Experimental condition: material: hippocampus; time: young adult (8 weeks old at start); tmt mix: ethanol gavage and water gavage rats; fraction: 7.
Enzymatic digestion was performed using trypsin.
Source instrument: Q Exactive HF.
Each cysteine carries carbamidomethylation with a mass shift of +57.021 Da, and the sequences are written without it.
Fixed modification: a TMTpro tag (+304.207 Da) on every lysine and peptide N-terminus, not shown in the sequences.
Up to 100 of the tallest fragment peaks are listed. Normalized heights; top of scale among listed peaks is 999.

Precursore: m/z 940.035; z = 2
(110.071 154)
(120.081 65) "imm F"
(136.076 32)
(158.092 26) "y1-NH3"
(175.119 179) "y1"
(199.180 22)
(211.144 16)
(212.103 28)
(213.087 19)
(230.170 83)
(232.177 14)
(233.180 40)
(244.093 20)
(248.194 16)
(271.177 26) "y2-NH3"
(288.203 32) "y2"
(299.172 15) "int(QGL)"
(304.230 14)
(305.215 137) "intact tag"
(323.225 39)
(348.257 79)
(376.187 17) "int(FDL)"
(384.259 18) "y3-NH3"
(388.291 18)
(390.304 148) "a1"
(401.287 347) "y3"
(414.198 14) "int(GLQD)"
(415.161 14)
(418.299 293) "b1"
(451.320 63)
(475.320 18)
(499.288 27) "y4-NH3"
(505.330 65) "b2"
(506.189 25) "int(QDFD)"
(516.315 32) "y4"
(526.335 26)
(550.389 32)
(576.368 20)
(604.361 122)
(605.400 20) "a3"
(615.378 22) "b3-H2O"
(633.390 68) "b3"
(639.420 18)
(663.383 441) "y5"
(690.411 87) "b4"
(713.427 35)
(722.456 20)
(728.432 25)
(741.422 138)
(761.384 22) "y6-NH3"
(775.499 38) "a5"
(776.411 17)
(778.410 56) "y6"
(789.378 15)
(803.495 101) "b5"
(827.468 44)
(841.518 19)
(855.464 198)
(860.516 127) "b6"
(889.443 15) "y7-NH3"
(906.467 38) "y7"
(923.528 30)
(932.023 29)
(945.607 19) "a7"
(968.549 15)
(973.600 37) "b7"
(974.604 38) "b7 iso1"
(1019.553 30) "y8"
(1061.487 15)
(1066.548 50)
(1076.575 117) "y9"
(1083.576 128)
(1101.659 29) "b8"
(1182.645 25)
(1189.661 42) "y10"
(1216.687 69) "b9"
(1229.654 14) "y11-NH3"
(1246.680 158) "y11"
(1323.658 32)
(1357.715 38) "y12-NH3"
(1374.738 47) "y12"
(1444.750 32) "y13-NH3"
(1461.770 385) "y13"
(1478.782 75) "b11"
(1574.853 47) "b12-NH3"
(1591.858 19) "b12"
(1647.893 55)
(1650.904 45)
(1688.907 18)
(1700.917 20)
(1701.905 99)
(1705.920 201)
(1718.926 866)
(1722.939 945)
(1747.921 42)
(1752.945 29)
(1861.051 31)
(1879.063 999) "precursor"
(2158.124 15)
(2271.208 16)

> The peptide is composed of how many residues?
Peptide length = 14 residues.

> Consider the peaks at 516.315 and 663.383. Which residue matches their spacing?
Measured gap 147.068 versus residue mass 147.068: a match to phenylalanine (F).

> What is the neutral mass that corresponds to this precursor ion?
Result 1878.055 Da; calc: (m/z − 1.00728) × 2.

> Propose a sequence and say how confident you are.
ISQGLGLQDFDLIR
Estimated confidence: very strong, 99%

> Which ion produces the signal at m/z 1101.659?
m/z 1101.659: b8, the first 8 residues (ISQGLGLQ), charge 1+.

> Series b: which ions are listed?
b1, b2, b3, b4, b5, b6, b7, b8, b9, b11 and b12.

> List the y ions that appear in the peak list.
y1, y2, y3, y4, y5, y6, y7, y8, y9, y10, y11, y12 and y13.